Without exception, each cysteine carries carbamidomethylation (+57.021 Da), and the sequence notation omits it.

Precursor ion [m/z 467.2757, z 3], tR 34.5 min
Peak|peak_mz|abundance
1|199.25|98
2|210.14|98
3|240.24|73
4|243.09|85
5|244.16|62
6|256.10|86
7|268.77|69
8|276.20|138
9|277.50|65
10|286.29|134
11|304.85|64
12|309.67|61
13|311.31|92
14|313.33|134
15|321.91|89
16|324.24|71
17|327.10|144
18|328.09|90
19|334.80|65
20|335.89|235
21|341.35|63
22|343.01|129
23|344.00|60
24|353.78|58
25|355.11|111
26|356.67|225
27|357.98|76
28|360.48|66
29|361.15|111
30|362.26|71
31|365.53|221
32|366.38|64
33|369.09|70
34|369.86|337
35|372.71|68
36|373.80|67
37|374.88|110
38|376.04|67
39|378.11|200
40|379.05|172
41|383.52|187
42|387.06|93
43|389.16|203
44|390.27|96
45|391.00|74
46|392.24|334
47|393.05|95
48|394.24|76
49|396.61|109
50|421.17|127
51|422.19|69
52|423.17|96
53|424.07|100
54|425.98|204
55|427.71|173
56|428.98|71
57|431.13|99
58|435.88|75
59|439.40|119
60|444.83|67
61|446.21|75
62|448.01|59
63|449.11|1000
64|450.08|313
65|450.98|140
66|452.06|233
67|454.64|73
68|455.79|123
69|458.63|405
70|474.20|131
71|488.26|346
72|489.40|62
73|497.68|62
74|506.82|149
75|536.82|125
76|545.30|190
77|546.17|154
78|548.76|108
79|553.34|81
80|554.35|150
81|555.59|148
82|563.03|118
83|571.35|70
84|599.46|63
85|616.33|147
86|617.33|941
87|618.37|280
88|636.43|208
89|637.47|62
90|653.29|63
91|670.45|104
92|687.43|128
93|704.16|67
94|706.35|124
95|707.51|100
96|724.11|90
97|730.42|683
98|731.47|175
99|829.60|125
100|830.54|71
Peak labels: 276.20 = y2+; 389.16 = y3+; 488.26 = y4+; 617.33 = y5+; 730.42 = y6+; 829.60 = y7+; 536.82 = y9++; 636.43 = y11++; 571.35 = b5+; 286.29 = b5++; 670.45 = b6+; 335.89 = b6++; 392.24 = b7++; 563.03 = b10++; 489.40 = y4+ isotope; 618.37 = y5+ isotope; 731.47 = y6+ isotope; 830.54 = y7+ isotope
Candidate peptides:
1. KAKQDVIEVIEK 0.99
Mods: none
Precursor mass error: -2.1 ppm
Source protein: DNA-directed RNA polymerase II subunit RPB1 (POLR2A, P24928)
Position in protein: 708-719
Taxon: Homo sapiens

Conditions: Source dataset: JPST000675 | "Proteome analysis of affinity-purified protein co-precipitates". This sample is of Homo sapiens origin. Experimental condition: strain: HEK293T; material: nucleosome/chromatin fraction; extract: affinity purification. Digest: trypsin. Expect fragment mass errors of up to 0.5 m/z.